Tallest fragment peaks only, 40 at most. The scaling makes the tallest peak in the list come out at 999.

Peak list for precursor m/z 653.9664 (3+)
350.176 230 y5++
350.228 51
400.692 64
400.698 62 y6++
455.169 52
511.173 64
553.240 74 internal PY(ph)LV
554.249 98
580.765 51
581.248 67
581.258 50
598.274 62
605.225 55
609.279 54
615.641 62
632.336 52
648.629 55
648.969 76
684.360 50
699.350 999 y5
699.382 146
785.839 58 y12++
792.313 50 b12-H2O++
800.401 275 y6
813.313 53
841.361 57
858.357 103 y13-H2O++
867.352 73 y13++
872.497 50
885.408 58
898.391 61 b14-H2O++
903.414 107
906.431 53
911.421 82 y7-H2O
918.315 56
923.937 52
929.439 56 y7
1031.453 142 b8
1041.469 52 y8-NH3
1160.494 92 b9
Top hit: IIYHMDEEETPY(ph)LVK - 0.90
PTMs: phosphorylation on Y12
Calculated mass: 1958.8737 Da
Precursor error: +1.9 ppm
Matched intensity: 60%
Measured neutral mass: 1958.877 Da
Stretches of unproven order: H4-E8, P11-K15

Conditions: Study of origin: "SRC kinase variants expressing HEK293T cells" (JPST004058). This sample is of Homo sapiens origin. Recorded for this sample: strain: HEK293T; material: cell lysate; extract: TiO2 phosphopeptide enrichment. The proteins underwent trypsin digestion.